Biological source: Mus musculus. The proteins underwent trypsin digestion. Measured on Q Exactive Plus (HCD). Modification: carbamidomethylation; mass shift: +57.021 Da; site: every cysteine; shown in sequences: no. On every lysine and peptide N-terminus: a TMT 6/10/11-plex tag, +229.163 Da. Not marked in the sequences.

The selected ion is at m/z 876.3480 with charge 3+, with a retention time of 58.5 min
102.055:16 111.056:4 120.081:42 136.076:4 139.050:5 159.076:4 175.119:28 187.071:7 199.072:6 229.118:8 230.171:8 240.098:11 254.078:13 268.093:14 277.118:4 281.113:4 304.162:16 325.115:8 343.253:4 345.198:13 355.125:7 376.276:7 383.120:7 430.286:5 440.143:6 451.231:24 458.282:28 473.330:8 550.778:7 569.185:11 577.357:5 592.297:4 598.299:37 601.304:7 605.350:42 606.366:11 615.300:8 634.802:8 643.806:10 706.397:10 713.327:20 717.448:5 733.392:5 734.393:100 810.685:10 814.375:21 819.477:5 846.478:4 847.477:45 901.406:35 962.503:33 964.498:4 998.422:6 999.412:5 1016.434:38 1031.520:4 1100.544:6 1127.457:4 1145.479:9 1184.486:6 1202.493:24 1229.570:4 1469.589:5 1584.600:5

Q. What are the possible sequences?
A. DLFELDS(ph)S(ph)EGEDSTDFFER (99%)

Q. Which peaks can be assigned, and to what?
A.
102.06 → imm(E)
120.08 → imm(F)
159.08 → internal EG-CO
175.12 → y1
187.07 → internal EG
229.12 → internal LD
230.17 → intact tag
277.12 → internal FE
304.16 → y2
345.20 → b1
430.29 → a2
451.23 → y3
458.28 → b2
577.36 → a3
598.30 → y4
605.35 → b3
706.40 → a4
713.33 → y5
734.39 → b4
814.38 → y6
819.48 → a5
847.48 → b5
901.41 → y7
962.50 → b6
998.42 → y8-H2O
999.41 → y8-NH3
1016.43 → y8
1031.52 → b7-H3PO4
1127.46 → y9-H2O
1145.48 → y9
1184.49 → y10-H2O
1202.49 → y10

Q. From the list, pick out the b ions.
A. b1, b2, b3, b4, b5 and b6.

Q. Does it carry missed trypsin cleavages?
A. No, none.

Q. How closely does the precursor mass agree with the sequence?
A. Error in ppm: -0.7 (calculated m/z 876.3486).

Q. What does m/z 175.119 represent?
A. The identity of the m/z 175.119 peak is y1: the last residue (R), charge 1+.